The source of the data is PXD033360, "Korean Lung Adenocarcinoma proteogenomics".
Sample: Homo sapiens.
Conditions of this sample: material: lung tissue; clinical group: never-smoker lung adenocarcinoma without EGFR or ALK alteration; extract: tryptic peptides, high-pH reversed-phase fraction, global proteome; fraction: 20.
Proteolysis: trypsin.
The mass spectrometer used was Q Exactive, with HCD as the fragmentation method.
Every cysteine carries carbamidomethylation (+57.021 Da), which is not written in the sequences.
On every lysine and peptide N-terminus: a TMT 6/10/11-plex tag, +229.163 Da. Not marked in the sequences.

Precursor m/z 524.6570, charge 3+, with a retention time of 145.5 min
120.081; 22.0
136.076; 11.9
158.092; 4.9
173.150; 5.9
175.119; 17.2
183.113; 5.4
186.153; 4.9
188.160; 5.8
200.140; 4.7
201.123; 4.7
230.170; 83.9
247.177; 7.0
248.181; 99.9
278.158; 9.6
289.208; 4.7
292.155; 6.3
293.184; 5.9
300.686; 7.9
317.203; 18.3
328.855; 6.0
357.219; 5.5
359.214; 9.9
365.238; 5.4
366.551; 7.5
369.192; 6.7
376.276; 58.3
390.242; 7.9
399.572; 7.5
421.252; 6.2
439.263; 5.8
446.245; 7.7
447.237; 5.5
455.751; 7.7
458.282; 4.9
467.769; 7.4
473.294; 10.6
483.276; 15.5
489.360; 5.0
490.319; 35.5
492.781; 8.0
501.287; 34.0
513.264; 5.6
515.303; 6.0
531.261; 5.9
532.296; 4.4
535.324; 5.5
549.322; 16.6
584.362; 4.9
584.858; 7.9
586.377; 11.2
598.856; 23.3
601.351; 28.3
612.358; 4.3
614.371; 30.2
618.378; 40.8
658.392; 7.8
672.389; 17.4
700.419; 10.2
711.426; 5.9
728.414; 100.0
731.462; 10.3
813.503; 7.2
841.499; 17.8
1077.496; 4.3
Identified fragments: 376.276 is y1 +K, 490.319 is y2 +N, 618.378 is y3 +Q, 731.462 is y4 +L, 317.203 is b1 +S, 501.287 is b3 +PS, 614.371 is b4 +L, 728.414 is b5 +N, 841.499 is b6 +L, 601.351 is y3-NH3, 483.276 is b3-H2O, 289.208 is a1, 473.294 is a3, 586.377 is a4, 700.419 is a5, 813.503 is a6, 183.113 is internal-SL-H2O, 201.123 is internal-SL, 230.170 is intact tag
Shortlist:
1. SPSLNLLQNK (confidence 0.99)
PTMs: only the fixed ones; Chemical formula: C64[13C]8H124N16[15N]2O20; Calculated monoisotopic mass: 1570.9448 Da; Explained intensity: 54%; Backbone bonds with an ion: 8 of 9; From protein: Receptor-interacting serine/threonine-protein kinase 2 (RIPK2, O43353); Species: Homo sapiens; Precursor neutral mass: 1570.949 Da; Order not fixed by the main ion series: P2-S3